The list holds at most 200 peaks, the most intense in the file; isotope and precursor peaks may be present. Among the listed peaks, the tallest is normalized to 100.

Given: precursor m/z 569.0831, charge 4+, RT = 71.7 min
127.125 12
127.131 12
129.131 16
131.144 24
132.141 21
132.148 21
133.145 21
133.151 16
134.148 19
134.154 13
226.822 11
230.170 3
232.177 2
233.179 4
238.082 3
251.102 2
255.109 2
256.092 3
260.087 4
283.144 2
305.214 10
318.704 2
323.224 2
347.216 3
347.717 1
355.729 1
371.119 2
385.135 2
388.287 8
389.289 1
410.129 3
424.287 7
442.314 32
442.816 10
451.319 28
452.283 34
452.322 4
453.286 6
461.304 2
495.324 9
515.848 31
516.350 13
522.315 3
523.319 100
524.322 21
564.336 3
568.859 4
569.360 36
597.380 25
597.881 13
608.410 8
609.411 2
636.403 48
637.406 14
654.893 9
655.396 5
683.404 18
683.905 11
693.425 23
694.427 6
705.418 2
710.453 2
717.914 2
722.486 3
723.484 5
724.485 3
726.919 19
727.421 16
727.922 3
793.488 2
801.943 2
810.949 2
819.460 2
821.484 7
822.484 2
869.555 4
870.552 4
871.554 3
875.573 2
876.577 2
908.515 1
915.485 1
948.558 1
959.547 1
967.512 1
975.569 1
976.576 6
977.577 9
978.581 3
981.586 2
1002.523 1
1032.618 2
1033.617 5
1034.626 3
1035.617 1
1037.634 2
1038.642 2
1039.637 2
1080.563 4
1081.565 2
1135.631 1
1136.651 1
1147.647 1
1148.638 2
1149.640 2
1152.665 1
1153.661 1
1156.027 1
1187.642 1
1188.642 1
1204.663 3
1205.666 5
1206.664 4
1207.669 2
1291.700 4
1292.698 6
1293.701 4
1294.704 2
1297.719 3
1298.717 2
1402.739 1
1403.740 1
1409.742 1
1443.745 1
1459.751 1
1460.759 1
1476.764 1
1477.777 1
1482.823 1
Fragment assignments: y1 +K[TMTpro] = 451.319; y2(2+) +K[TMTpro] = 442.314; y3(2+) +F = 515.848; y4(2+) +Y = 597.380; y5(2+) +D = 654.893; y6(2+) +G = 683.404; y7(2+) +S = 726.919; y9(2+) +GQ = 819.460; b1 +[TMTpro]-F = 452.283; b2 +A = 523.319; b3 +I = 636.403; b4 +G = 693.425; b5 +Q = 821.484; b6 +S = 908.515; b8 +GD = 1080.563; y7-18(2+) = 717.914; y9-17(2+) = 810.949; a1 = 424.287; a2 = 495.324; a3 = 608.410; a5 = 793.488; int(SGD) = 260.087; tag ion = 305.214; reporter ion = 127.125; reporter ion = 127.131; reporter ion = 129.131; reporter ion = 131.144; reporter ion = 132.141; reporter ion = 132.148; reporter ion = 133.145; reporter ion = 133.151; reporter ion = 134.148; reporter ion = 134.154; y2(2+) M+1 = 442.816; y1 M+1 = 452.322; b1 M+1 = 453.286; y3(2+) M+1 = 516.350; b2 M+1 = 524.322; y4(2+) M+1 = 597.881; a3 M+1 = 609.411; b3 M+1 = 637.406; y5(2+) M+1 = 655.396; y6(2+) M+1 = 683.905; b4 M+1 = 694.427; y7(2+) M+1 = 727.421; y7(2+) M+2 = 727.922; b5 M+1 = 822.484; b8 M+1 = 1081.565
Proposed sequence: [TMTpro]-FAIGQSGDYFK[TMTpro]K[TMTpro]
Confidence: 99%
Elemental formula: C88[13C]21H168N18[15N]6O27
Calculated mass: 2272.3037 Da
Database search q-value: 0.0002
Source protein: Uncharacterized protein (Bd2587, Q6MK27)
Location: 137-148
Neutral mass: 2272.303 Da

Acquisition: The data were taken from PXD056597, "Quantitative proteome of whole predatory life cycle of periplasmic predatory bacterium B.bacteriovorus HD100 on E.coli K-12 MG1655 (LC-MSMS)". The biological source of the sample is Bdellovibrio bacteriovorus HD100. Sample conditions: strain: HD100 and K-12 MG1655; material: cell pellet; genotype: wild type; medium: Ca/HEPES buffer. Peptides were generated by digestion with trypsin. The data come from Orbitrap Fusion Lumos.